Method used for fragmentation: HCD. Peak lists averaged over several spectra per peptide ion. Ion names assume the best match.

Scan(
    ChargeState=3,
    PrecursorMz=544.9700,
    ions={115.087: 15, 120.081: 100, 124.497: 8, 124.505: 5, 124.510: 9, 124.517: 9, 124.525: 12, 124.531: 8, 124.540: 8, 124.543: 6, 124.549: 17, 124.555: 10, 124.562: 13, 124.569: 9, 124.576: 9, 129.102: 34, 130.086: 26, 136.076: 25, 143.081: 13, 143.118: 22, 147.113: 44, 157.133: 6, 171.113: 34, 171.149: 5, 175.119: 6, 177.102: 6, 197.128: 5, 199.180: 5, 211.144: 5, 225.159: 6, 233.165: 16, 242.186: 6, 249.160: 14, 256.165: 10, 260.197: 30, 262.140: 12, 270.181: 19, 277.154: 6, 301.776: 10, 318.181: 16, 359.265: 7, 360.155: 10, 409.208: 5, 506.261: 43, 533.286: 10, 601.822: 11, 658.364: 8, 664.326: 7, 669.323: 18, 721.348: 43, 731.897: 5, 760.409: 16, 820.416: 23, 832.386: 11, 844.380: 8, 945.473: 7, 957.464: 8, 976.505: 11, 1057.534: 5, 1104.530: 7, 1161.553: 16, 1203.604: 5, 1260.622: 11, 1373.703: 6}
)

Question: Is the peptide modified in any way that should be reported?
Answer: Nope.

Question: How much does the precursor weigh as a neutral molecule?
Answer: 1631.888 Da [(m/z − 1.00728) × 3].

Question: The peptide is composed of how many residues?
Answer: Length: 14 residues.

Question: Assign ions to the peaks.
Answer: 147.11 = y1 +K, 260.20 = y2 +L, 359.27 = y3 +V, 601.82 = y10^2, 658.36 = y11^2 +I, 731.90 = y12^2 +F, 760.41 = y13^2 +G, 171.11 = b2 +LG, 318.18 = b3 +F, 1373.70 = b12, 129.10 = y1-H2O, 130.09 = y1-NH3, 242.19 = y2-H2O, 143.12 = a2, 120.08 = imm(F)

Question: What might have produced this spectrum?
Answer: LGFIINRDESEVLK
Conf.: near certain
Other possibilities: none in contention